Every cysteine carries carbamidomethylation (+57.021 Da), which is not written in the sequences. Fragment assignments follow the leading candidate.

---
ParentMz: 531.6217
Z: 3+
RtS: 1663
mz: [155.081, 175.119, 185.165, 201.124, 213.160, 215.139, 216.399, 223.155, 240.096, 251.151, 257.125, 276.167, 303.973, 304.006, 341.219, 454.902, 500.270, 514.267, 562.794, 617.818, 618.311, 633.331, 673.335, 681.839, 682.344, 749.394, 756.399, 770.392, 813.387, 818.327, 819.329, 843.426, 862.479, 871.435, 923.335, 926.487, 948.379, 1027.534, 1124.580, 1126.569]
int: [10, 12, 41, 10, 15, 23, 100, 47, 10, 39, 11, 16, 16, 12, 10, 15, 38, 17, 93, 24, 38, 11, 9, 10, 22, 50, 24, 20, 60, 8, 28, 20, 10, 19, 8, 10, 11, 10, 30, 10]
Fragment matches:
562.794: y11++
185.165: a2
618.311: y12-NH3++
1124.580: y11
617.818: y12-H2O++
682.344: y13-NH3++
770.392: y7
871.435: y8
514.267: y10++
276.167: y2
213.160: b2
175.119: y1
633.331: y6
681.839: y13-H2O++
341.219: b3
1027.534: y10
Potential peptides:
#1 VLQQPGVTHNSVGTR	99%
Modifications: none
Calculated mass: 1591.8431 Da
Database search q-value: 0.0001
Protein: Pyrroline-5-carboxylate reductase (pycr1b, F1RDD0)
Organism: Danio rerio
Precursor neutral mass: 1591.843 Da
Order not fixed by the main ion series: V1-L2, G6-V7, N10-G13

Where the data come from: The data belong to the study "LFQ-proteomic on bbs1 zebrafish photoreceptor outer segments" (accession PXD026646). The biological source of the sample is Danio rerio. Recorded for this sample: material: photoreceptor outer segments (retina); genotype: bbs1 knockout; time: adult, 5 months; extract: sucrose gradient enriched outer segments. Proteins were cut into peptides with trypsin. Instrument: Q Exactive HF; fragmentation: HCD.